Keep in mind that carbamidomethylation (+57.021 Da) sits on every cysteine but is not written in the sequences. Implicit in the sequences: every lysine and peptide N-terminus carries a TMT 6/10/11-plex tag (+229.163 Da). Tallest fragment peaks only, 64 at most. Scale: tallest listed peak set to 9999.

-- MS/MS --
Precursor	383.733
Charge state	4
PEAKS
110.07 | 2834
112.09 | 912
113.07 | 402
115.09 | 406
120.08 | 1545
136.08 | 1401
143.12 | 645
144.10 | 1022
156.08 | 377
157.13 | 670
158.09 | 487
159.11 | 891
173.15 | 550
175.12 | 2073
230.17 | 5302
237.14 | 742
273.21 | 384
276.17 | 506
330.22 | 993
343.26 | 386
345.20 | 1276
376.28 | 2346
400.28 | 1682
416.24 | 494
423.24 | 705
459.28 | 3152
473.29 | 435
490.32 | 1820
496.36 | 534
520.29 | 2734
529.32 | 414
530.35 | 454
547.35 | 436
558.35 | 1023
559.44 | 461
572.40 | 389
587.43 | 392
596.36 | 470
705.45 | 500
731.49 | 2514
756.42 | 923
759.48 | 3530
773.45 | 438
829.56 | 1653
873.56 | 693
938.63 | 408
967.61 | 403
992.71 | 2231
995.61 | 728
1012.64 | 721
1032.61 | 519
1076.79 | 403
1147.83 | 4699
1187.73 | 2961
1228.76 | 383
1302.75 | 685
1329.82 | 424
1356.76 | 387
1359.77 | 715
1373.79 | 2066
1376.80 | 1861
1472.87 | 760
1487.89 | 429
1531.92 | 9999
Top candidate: DGKPRPFTR
Confidence in the match: 99%
Modifications: only the fixed ones; Formula: C63[13C]8H116N18[15N]2O17; Share of listed intensity explained: 45%; Bond coverage: 6 of 8; Residues whose order the peaks leave open: G2-K3, P4-R5
Assigned peaks:
- 175.12: y1
- 276.17: y2
- 423.24: y3
- 520.29: y4
- 773.45: y6
- 1187.73: y8
- 345.20: b1
- 759.48: b3
- 1012.64: b5
- 158.09: y1-NH3
- 756.42: y6-NH3
- 995.61: b5-NH3
- 731.49: a3
- 1531.92: precursor
- 112.09: immonium R-NH3
- 120.08: immonium F
- 230.17: whole tag

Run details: In terms of species, the sample is from Cupriavidus necator H16. Proteolysis was carried out with trypsin. Spectra were acquired on Q Exactive. These are deconvoluted peaks, so an ion of higher charge, the precursor included, can appear at its 1+ m/z.